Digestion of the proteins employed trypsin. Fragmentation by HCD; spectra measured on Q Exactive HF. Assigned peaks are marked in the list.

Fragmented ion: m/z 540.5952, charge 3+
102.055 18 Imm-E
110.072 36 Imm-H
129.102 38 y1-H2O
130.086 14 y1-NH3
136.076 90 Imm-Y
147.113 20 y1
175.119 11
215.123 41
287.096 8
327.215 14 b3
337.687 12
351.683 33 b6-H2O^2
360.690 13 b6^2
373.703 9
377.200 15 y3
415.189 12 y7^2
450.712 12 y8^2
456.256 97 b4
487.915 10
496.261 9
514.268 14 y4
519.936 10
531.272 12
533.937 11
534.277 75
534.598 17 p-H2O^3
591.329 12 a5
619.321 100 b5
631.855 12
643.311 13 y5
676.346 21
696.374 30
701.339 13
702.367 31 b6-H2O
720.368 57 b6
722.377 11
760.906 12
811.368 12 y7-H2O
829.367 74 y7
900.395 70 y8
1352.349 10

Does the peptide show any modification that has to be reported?
None.

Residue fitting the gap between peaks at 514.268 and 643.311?
A residue mass of 129.043, that of glutamate (E), matches the observed gap of 129.043.

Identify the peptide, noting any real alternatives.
{"RAVEYTAGEEHTEK": 0.99}